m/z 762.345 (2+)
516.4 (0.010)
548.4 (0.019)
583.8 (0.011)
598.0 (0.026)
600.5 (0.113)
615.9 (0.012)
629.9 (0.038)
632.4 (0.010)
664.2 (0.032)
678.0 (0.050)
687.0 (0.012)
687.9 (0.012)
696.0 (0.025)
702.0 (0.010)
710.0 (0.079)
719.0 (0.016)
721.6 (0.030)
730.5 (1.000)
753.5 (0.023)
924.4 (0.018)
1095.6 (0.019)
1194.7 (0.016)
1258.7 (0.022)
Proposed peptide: (tmt)-RVDGM(ox)QYYC(cam)S [90%]
Modified residues: a TMT 6/10/11-plex tag on the N-terminus, oxidation on M5 and carbamidomethylation on C9
Elemental formula: C61[13C]4H99N16[15N]O21S2
Share of listed intensity explained: 18%
Bond coverage: 4 of 9
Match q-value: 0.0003
Protein match: Putative E3 ubiquitin-protein ligase UBR7 (UBR7, Q8N806)
Taxon: Homo sapiens
Measured neutral mass: 1522.675 Da
Residues the ladder does not order: R1-D3, G4-Y7
Explained peaks:
- b3, 600.5
- b7, 1095.6
- b8, 1258.7
- b8 2+, 629.9
- b9 2+, 710.0
- parent-H2O 2+, 753.5

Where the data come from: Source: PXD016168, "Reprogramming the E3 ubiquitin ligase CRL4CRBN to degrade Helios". organism=Homo sapiens. Conditions of this sample: run type: fraction series; strain: Jurkat; material: cells; health: T-cell acute lymphoblastic leukemia cell line; time: 4 hours; tmt channels: vehicle (DMSO) x3, ALV1 1 µM, ALV2 1 µM; fraction: 18. Proteolysis: trypsin. Acquired on Orbitrap Fusion Lumos with CID. Fragment m/z values are accurate only to about 0.5.